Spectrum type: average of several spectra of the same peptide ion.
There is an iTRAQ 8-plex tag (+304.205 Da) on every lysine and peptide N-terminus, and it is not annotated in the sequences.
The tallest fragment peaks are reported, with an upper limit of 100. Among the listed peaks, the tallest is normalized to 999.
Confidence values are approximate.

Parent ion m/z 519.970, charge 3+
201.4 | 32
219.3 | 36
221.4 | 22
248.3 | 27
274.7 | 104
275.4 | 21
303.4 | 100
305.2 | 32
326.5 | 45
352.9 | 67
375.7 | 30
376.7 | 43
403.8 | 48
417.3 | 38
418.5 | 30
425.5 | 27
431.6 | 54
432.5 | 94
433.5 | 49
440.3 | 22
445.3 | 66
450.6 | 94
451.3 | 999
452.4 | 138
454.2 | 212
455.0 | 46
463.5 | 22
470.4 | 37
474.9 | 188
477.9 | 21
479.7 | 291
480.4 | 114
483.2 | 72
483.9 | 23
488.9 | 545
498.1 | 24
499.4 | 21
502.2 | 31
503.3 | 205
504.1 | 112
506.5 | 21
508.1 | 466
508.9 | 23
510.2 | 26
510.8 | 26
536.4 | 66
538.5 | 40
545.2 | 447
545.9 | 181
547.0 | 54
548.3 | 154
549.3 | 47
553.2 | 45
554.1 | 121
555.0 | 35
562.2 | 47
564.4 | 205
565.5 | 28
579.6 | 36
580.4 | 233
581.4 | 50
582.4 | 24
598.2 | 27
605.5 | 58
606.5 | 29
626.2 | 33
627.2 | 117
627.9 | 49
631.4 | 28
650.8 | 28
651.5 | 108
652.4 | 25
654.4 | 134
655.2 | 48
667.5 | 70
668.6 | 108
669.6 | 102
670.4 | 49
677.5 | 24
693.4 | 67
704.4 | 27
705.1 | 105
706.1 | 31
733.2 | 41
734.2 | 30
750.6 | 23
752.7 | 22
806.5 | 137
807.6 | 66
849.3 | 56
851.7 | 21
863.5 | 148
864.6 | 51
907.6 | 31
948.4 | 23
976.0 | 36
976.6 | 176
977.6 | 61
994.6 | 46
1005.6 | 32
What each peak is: 451.3 y1, 651.5 y3, 693.4 b4, 806.5 b5, 454.2 b6++, 545.2 b8-H2O++, 488.9 b7-H2O++ or y6-H2O++, 564.4 b3 or y2, 976.6 y6-H2O or b7-H2O, 452.4 y1 iso1, 652.4 y3 iso1, 807.6 b5 iso1
Peptide call: SGDELTSLK, probability 99%
Formula: C53[13C]14H116N16[15N]2O23 | Bond coverage: 4 of 8 | Stretches of unproven order: S1-E4, S7-L8

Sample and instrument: Sample organism: Arabidopsis thaliana. Fragmentation was done with CID. MS2 resolution: low (0.5 m/z tolerance).